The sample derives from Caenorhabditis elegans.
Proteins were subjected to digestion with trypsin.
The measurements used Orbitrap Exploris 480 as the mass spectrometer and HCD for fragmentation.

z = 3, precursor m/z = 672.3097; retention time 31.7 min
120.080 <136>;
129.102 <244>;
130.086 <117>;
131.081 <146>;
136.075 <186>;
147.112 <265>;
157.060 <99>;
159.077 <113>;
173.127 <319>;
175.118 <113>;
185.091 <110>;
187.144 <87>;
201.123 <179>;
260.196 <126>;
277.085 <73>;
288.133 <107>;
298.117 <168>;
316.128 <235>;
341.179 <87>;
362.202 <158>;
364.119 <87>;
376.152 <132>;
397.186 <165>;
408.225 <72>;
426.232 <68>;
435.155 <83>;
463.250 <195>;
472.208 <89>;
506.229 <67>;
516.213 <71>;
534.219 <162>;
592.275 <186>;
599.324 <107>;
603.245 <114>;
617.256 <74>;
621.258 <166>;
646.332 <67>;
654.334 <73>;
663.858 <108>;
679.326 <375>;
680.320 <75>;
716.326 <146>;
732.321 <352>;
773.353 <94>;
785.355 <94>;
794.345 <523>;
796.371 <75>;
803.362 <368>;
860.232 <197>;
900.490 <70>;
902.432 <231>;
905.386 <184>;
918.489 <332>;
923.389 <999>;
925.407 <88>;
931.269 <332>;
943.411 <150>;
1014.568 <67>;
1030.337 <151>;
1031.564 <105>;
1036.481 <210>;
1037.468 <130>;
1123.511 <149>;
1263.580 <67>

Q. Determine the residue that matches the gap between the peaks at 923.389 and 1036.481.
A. The difference is 113.092, which corresponds to leucine or isoleucine (L/I), residue mass 113.084.

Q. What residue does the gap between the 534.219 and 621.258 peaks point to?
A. The residue mass of serine (S) is 87.032, which matches the gap of 87.039.

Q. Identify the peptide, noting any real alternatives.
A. ASM(+15.99)EVSIGTSIEDSETSQK (confidence 99%)

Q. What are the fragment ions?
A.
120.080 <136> unassigned;
129.102 <244> y1-H2O;
130.086 <117> y1-NH3;
131.081 <146> a2;
136.075 <186> unassigned;
147.112 <265> y1;
157.060 <99> unassigned;
159.077 <113> b2;
173.127 <319> int(SI-CO);
175.118 <113> unassigned;
185.091 <110> unassigned;
187.144 <87> unassigned;
201.123 <179> int(SI);
260.196 <126> unassigned;
277.085 <73> int(M(+15.99)E);
288.133 <107> y5-NH3²⁺;
298.117 <168> unassigned;
316.128 <235> unassigned;
341.179 <87> unassigned;
362.202 <158> y3;
364.119 <87> int(SM(+15.99)E);
376.152 <132> int(M(+15.99)EV);
397.186 <165> unassigned;
408.225 <72> unassigned;
426.232 <68> unassigned;
435.155 <83> b4;
463.250 <195> y4;
472.208 <89> unassigned;
506.229 <67> a5;
516.213 <71> b5-H2O;
534.219 <162> b5;
592.275 <186> unassigned;
599.324 <107> unassigned;
603.245 <114> b6-H2O;
617.256 <74> unassigned;
621.258 <166> b6;
646.332 <67> unassigned;
654.334 <73> unassigned;
663.858 <108> unassigned;
679.326 <375> y6;
680.320 <75> unassigned;
716.326 <146> b7-H2O;
732.321 <352> unassigned;
773.353 <94> b8-H2O;
785.355 <94> unassigned;
794.345 <523> y7;
796.371 <75> unassigned;
803.362 <368> unassigned;
860.232 <197> unassigned;
900.490 <70> unassigned;
902.432 <231> unassigned;
905.386 <184> y8-H2O;
918.489 <332> unassigned;
923.389 <999> y8;
925.407 <88> unassigned;
931.269 <332> unassigned;
943.411 <150> unassigned;
1014.568 <67> unassigned;
1030.337 <151> unassigned;
1031.564 <105> unassigned;
1036.481 <210> y9;
1037.468 <130> unassigned;
1123.511 <149> y10;
1263.580 <67> y12-H2O

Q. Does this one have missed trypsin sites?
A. None.

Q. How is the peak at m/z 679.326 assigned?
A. m/z 679.326 corresponds to y6, i.e. the last 6 residues (SETSQK), charge 1+.